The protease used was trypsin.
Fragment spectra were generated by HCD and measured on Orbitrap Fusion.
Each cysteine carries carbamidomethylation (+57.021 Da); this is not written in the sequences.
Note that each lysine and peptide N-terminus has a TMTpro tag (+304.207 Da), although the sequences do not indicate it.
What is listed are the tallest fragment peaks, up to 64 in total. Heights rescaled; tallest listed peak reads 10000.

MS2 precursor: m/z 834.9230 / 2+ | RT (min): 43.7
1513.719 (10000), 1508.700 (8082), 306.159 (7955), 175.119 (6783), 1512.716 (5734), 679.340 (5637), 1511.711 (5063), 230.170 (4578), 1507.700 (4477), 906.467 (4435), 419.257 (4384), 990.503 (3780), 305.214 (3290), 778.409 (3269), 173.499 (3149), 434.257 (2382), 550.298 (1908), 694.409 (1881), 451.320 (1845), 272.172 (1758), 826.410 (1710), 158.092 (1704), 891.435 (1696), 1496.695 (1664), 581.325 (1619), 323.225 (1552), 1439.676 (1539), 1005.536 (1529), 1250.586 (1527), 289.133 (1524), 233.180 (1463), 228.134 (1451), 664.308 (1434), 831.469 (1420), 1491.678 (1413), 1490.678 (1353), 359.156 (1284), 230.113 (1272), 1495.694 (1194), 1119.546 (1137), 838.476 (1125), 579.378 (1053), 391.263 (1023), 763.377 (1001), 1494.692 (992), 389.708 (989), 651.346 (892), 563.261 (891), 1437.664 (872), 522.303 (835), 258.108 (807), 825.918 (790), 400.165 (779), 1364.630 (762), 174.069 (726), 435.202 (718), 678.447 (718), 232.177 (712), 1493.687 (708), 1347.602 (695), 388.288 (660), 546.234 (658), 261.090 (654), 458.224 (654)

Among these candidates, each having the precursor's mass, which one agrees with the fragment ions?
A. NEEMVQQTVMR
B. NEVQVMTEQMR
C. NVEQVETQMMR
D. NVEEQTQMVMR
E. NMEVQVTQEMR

Chosen: E (NMEVQVTQEMR).

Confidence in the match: high
Interpreted peaks: 175.119 y(1), 306.159 y(2), 435.202 y(3), 563.261 y(4), 664.308 y(5), 763.377 y(6), 891.435 y(7), 990.503 y(8), 1119.546 y(9), 1250.586 y(10), 419.257 b(1), 550.298 b(2), 679.340 b(3), 778.409 b(4), 906.467 b(5), 1005.536 b(6), 158.092 y(1)-17, 289.133 y(2)-17, 546.234 y(4)-17, 391.263 a(1), 522.303 a(2), 651.346 a(3), 825.918 precursor-18^2+, 826.410 precursor-17^2+, 228.134 internal VQ, 230.113 internal TQ, 258.108 internal QE, 261.090 internal ME, 359.156 internal TQE, 458.224 internal VTQE, 305.214 cleaved tag